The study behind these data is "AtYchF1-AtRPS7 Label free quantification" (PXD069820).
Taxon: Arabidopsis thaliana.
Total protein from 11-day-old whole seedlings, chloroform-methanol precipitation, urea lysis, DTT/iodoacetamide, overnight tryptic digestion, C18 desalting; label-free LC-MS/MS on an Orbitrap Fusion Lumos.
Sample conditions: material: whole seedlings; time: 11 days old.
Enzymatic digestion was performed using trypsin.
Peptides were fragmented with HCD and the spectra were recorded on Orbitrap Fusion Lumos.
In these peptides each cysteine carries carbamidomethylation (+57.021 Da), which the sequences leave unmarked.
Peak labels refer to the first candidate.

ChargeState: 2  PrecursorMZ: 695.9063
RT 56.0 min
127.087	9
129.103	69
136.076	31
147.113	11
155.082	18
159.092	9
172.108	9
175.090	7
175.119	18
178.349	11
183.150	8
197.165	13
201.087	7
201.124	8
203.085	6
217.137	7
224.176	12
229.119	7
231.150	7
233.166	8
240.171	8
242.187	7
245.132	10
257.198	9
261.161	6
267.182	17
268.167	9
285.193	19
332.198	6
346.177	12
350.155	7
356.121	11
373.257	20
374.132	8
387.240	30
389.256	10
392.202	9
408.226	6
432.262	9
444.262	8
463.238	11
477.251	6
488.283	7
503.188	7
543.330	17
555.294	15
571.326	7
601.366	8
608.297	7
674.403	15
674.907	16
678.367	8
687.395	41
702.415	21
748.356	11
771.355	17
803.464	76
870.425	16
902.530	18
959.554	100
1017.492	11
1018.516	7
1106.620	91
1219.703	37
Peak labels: y9 at 959.554; y10 at 1106.620; y7 at 803.464; prec-NH3++ at 687.395; y11 at 1219.703; y6 at 702.415; y3 at 373.257; b2 at 285.193; y1 at 175.119; y8 at 902.530; b2-H2O at 267.182; b1 at 172.108; b2-NH3 at 268.167; a2 at 257.198; b3 at 432.262; internal VT at 201.124; y5 at 601.366; internal LF-CO at 233.166; b5-NH3 at 571.326; y4 at 488.283; internal LD at 229.119; internal LF at 261.161
Putative IDs:
#1 [+43.0058]-KLFGVTTLDVVR, highly likely
Modified residues: carbamylation on the N-terminus | Formula: C63H107N17O18 | Theoretical neutral mass: 1389.7980 Da | Precursor mass error: +0.0 ppm | Intensity explained: 51% | Cleavages seen: 10 of 11 | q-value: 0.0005 | Measured neutral mass: 1389.798 Da